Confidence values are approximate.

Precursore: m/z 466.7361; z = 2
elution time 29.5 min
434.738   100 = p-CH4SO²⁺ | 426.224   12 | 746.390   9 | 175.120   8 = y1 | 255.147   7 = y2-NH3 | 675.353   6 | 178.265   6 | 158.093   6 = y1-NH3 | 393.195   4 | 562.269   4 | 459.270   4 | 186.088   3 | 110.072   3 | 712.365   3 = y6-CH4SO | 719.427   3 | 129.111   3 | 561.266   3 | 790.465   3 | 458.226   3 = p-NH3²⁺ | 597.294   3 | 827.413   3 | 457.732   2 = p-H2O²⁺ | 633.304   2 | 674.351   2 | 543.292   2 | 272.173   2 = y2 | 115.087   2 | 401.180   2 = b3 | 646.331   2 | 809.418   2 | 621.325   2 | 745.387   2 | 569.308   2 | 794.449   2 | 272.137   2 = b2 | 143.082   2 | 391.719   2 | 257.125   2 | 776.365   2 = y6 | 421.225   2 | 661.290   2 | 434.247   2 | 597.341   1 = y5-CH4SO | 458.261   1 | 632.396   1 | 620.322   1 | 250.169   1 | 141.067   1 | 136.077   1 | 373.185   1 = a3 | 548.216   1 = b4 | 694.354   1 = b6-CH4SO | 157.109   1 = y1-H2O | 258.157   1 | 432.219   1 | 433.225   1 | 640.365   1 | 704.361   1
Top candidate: RDEM[Oxidation]IPR (prob. 0.90)
Formula: C37H65N13O13S | Error: +3.3 ppm | Cleavages seen: 6 of 6 | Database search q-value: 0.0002 | Protein match: Transcription termination/antitermination protein NusA (nusA, Q2KDZ3) | Protein positions: 168-174 | Order not shown by the fragments: none

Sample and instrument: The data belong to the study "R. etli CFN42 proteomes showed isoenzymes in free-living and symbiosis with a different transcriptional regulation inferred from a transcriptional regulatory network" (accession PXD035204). Sample species: Rhizobium etli CFN 42. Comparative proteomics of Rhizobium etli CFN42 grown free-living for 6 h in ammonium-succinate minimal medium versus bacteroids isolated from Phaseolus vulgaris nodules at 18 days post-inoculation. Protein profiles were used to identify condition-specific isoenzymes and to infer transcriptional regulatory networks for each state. Conditions of this sample: strain: CFN42; material: bacteroids from root nodules; setting: symbiosis with Phaseolus vulgaris; time: 18 days post-inoculation. Enzyme: trypsin. The instrument was LTQ, and the fragmentation method was HCD.